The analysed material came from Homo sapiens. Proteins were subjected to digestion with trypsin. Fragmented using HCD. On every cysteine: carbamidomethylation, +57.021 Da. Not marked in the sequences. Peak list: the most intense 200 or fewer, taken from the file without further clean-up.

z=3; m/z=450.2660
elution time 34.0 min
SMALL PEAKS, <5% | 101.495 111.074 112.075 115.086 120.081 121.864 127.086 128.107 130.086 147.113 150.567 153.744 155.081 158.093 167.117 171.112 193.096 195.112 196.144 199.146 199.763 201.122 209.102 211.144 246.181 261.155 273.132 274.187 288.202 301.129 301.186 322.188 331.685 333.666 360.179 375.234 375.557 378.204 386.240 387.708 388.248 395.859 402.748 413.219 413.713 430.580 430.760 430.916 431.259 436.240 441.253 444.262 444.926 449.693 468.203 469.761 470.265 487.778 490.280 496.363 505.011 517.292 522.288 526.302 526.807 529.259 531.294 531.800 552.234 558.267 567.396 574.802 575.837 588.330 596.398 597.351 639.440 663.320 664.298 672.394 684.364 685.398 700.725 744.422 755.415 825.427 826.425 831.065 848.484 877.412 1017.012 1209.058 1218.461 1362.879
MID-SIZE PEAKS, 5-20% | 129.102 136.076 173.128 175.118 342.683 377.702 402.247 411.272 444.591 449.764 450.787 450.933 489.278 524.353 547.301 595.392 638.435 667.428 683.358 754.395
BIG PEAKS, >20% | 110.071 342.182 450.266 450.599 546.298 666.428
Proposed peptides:
* [+42.0106]-RVLIAAHGNSLR, almost certain
Calculated monoisotopic mass: 1347.7735 Da
Error: +2.0 ppm
Precursor neutral mass: 1347.776 Da
Assignments:
450.266 → prec+++
450.599 → prec+++ M+1
546.298 → y5+
110.071 → imm. H
666.428 → b6+
342.182 → y6++
595.392 → b5+
638.435 → a6+
683.358 → y6+
547.301 → y5+ M+1
667.428 → b6+ M+1
342.683 → y6++ M+1
450.933 → prec+++ M+2
175.118 → y1+
524.353 → b4+
173.128 → int SL-CO
444.591 → prec-NH3+++
411.272 → b3+
402.247 → b7++
489.278 → y4+
377.702 → y7++
754.395 → y7+
526.302 → y10++
469.761 → y9++
444.926 → prec-NH3+++ M+1
639.440 → a6+ M+1
825.427 → y8+
375.234 → y3+
596.398 → b5+ M+1
684.364 → y6+ M+1
487.778 → b9++
402.748 → b7++ M+1
444.262 → prec-H2O+++
413.219 → y8++
522.288 → b10-H2O++
567.396 → a5+
378.204 → y7++ M+1
430.760 → b8++
531.294 → b10++
201.122 → int SL
496.363 → a4+
490.280 → y4+ M+1
111.074 → imm. H M+1
531.800 → b10++ M+1
826.425 → y8+ M+1
288.202 → y2+
575.837 → y11++
209.102 → int AH
158.093 → y1-NH3+
470.265 → y9++ M+1
333.666 → y6-NH3++
526.807 → y10++ M+1
431.259 → b8++ M+1